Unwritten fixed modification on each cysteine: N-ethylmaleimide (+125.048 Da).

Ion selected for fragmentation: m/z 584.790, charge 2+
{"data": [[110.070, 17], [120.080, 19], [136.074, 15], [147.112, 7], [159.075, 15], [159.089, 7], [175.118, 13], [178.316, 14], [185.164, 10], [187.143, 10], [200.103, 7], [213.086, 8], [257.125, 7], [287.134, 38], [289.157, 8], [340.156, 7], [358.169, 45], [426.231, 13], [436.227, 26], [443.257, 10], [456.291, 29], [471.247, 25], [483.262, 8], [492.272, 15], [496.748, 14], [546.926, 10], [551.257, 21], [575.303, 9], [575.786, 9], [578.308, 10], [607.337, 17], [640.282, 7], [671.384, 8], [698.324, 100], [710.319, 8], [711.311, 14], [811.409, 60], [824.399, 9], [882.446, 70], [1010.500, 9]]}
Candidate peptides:
* TGQAIFDFNR - high, 99%
Modifications: none | Share of listed intensity explained: 67% | Bonds covered: 8 of 9 | Residues whose order the peaks leave open: T1-G2
Peak assignments: y5 = 698.324, y7 = 882.446, y6 = 811.409, b4 = 358.169, b3 = 287.134, y3 = 436.227, b5 = 471.247, y4 = 551.257, Imm-F = 120.080, b2 = 159.075, y8-H2O++ = 496.748, y1 = 175.118, a5 = 443.257, prec-H2O++ = 575.786, y8 = 1010.500, y2 = 289.157, internal GQA = 257.125, b4-H2O = 340.156, internal QA = 200.103

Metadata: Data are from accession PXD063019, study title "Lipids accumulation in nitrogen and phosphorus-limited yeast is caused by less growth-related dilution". Species in the dataset: Yarrowia lipolytica and Rhodotorula toruloides. Sample conditions: strain: IFO0880; material: cells; method: label-free data-dependent acquisition, Orbitrap Fusion Lumos. Enzyme used for proteolysis: trypsin. Peptide fragmentation: HCD.